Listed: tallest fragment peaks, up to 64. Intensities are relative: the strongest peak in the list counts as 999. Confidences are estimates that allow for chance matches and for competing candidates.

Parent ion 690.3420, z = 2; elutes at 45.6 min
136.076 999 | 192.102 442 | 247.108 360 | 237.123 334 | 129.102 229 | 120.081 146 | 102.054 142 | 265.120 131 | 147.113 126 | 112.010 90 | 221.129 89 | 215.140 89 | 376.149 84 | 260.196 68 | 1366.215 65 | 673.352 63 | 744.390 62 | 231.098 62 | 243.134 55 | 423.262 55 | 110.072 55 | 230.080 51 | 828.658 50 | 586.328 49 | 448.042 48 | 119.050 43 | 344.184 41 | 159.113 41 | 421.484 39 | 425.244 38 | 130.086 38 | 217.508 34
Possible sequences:
1. YTELEASYYLK	high, 99%
Calculated monoisotopic mass: 1378.6656 Da; Precursor mass error: +2.8 ppm; Explained intensity: 71%; Cleavages seen: 7 of 10; Protein match: DUF600 domain-containing protein (TPE_1333, S5ZZR6); Position in protein: 38-48; Order not shown by the fragments: Y1-T2, E3-E5
Peak annotations:
immonium Y 136.076
b2-H2O 247.108
a2 237.123
y1-H2O 129.102
immonium E 102.054
b2 265.120
y1 147.113
EL-CO internal 215.140
b3-H2O 376.149
y2 260.196
y5 673.352
y6 744.390
TE internal 231.098
EL internal 243.134
y3 423.262
y4 586.328
TEL internal 344.184
y1-NH3 130.086

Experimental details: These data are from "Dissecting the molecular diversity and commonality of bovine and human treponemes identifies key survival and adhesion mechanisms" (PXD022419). Sample details: organism: Treponema pedis; material: cell pellet. Proteolysis: trypsin. Spectra from Q Exactive.